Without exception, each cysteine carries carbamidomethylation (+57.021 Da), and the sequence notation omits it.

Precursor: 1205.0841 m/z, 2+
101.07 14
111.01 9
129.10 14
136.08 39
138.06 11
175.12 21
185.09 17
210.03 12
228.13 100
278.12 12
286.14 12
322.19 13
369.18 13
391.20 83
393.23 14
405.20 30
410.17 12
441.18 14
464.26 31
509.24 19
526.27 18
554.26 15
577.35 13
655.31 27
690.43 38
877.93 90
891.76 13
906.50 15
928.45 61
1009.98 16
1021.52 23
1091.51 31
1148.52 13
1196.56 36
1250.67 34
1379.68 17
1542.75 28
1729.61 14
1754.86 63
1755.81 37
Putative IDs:
1. LNYYTPDYETKDTDILAAFR [confident]
Mods: none; Formula: C110H161N25O36; Calculated mass: 2408.1536 Da; Mass error: +0.0 ppm; Intensity explained: 74%; Cleavages seen: 13 of 19; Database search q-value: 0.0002; Neutral mass: 2408.154 Da
Labelled peaks: y1 +R = 175.12; y2 +F = 322.19; y3 +A = 393.23; y4 +A = 464.26; y5 +L = 577.35; y6 +I = 690.43; y8 +TD = 906.50; y9 +D = 1021.52; y11 +TK = 1250.67; y15 = 1754.86; y15 2+ = 877.93; y16 2+ +T = 928.45; y17 2+ +Y = 1009.98; y18 2+ +Y = 1091.51; b2 +LN = 228.13; b3 +Y = 391.20; b4 +Y = 554.26; b5 +T = 655.31; a4 = 526.27; p-NH3 2+ = 1196.56; internal-NY = 278.12; internal-NYY = 441.18; Imm-Y = 136.08

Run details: The sample derives from Marchantia polymorpha. Protein digestion was performed with trypsin. These are HCD spectra acquired on Q Exactive.